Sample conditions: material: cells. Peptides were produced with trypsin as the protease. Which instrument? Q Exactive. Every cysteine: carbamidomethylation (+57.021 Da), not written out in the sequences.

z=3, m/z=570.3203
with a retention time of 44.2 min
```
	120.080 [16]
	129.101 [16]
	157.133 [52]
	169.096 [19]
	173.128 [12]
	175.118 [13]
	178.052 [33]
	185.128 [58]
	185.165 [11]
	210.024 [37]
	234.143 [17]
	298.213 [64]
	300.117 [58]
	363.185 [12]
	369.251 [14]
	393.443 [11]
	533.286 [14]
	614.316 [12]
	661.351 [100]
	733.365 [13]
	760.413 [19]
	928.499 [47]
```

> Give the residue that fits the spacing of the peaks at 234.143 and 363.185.
A difference of 129.042 is observed; it matches glutamate (E), residue mass 129.043.

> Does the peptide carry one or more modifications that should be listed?
No, there is none to report.

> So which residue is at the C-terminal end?
The residue is lysine (K).

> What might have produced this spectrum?
ALIIAPSDPAVGAAVESK - almost certain, 99%

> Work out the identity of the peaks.
661.351  y7
298.213  b3
185.128  b2
300.117  internal PSD
157.133  a2
928.499  y10
169.096  internal AP
760.413  y8
234.143  y2
129.101  y1-H2O
533.286  y5
363.185  y3
614.316  y13++

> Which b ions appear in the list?
b2 and b3.

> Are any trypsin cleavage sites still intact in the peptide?
Count: 0.

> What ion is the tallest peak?
mz=661.351; ion=y7; description=the last 7 residues (GAAVESK), charge 1+

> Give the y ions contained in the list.
y2, y3, y5, y7, y8, y10 and y13.